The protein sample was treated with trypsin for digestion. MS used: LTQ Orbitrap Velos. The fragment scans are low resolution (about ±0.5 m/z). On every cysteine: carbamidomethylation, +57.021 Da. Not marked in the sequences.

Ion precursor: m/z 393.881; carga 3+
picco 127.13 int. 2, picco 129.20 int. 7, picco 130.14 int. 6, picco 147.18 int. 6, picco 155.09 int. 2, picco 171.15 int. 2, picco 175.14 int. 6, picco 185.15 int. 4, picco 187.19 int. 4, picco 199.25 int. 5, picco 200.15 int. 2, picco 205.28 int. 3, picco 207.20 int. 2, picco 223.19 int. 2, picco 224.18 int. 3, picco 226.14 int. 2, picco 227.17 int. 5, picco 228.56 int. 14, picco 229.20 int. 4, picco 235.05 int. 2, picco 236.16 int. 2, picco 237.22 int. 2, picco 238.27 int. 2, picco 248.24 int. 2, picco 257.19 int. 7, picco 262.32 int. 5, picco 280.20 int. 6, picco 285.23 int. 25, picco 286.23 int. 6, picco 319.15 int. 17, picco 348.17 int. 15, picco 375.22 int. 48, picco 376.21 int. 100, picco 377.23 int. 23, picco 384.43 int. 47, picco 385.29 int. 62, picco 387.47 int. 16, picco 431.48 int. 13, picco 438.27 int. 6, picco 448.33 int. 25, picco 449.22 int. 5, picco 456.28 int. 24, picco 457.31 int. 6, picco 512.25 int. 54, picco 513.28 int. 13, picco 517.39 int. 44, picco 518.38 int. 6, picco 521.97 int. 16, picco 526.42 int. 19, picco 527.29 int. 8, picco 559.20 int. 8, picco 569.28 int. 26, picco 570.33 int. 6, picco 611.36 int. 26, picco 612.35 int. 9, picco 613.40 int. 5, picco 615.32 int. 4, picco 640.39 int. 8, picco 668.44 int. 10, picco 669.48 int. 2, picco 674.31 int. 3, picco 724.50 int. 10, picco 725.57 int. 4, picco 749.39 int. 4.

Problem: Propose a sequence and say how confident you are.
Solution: HFGAVVIHGDK (99%)

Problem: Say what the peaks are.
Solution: 147.18: y1, 228.56: y4++, 262.32: y2, 285.23: b2 or y5++, 319.15: y3, 375.22: y7-H2O++, 384.43: y7++, 431.48: b8++, 438.27: y4-H2O, 448.33: y9++, 456.28: y4, 457.31: y4 iso1, 512.25: b5, 513.28: b5 iso1, 517.39: b10++, 521.97: y10++, 569.28: y5, 570.33: y5 iso1, 611.36: b6, 612.35: b6 iso1, 668.44: y6, 669.48: y6 iso1, 724.50: b7, 725.57: b7 iso1

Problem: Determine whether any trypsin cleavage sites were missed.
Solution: Zero missed sites.